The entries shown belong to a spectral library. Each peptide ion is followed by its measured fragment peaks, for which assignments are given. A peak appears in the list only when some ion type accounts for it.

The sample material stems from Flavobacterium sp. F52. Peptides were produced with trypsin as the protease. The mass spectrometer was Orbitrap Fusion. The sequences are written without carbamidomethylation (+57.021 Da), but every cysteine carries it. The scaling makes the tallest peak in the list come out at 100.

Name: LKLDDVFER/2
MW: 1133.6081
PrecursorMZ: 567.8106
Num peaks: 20
242.188 4 b2+
337.261 1 b3-H2O+
344.144 3 LDD internal
355.270 5 b3+
434.203 4 y3-NH3+
451.228 6 y3+
470.296 4 b4+
471.747 4 b8-H2O++
502.266 1 y8-H2O++
502.755 7 y8-NH3++
511.267 34 y8++
533.269 1 y4-NH3+
550.297 15 y4+
585.324 3 b5+
648.298 1 y5-NH3+
665.322 19 y5+
780.350 45 y6+
875.423 2 y7-H2O+
893.433 100 y7+
1021.527 5 y8+
Certainty: firm

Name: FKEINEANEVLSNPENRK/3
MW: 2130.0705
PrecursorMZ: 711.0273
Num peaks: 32
276.171 11 b2+
322.180 11 y5++
405.216 12 b3+
414.204 6 y7-NH3++
417.262 6 y3+
473.734 12 b8++
479.259 20 y8++
528.791 9 y9++
538.253 28 b9++
538.755 34 b9++ iso1
587.789 16 b10++
635.815 6 b11-NH3++
643.348 86 y5+
650.333 12 y11++
662.009 9 y17+++
662.338 14 y17+++ iso1
685.852 17 y12++
705.357 35 precursor-NH3+++
750.371 7 y13++
757.393 14 y6+
761.378 7 b6+
807.395 34 y14++
827.395 21 y7-NH3+
844.424 65 y7+
863.938 28 y15++
919.455 12 y16-H2O++
919.942 7 y16-NH3++
928.458 100 y16++
946.457 10 b8+
957.510 32 y8+
1075.498 11 b9+
1174.567 14 b10+
Certainty: firm

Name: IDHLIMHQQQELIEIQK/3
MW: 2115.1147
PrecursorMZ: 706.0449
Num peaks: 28
258.145 9 y2-NH3+
366.177 27 b3+
388.252 10 y3+
479.259 25 b4+
494.751 8 b8++
500.782 10 y8++
517.294 21 y4+
556.314 15 y9-NH3++
558.784 42 b9++
592.340 11 b5+
622.815 19 b10++
630.005 100 y15+++
630.384 18 y5+
668.347 19 y16+++
687.331 37 b11++
697.370 10 y11++
700.040 42 precursor-H2O+++
700.371 85 precursor-NH3+++
723.386 10 b6+
743.876 40 b12++
762.891 24 y12++
800.418 7 b13++
800.917 11 b13++ iso1
819.433 33 y13++
860.447 9 b7+
864.937 43 b14++
875.974 37 y14++
1000.563 10 y8+
Certainty: firm

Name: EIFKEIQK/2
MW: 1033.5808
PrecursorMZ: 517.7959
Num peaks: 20
215.143 12 a2+
243.134 7 b2+
371.224 8 y3-NH3+
388.256 11 y3+
396.730 6 y6++
405.211 28 FKE internal
453.272 15 y7++
499.286 18 y4-H2O+
500.284 32 b4-H2O+
508.792 97 precursor-H2O++
619.342 9 a5+
629.328 40 b5-H2O+
645.389 38 y5+
647.344 52 b5+
742.410 14 b6-H2O+
743.401 6 b6-NH3+
760.428 51 b6+
775.434 20 y6-NH3+
792.459 100 y6+
888.475 10 b7+
Certainty: firm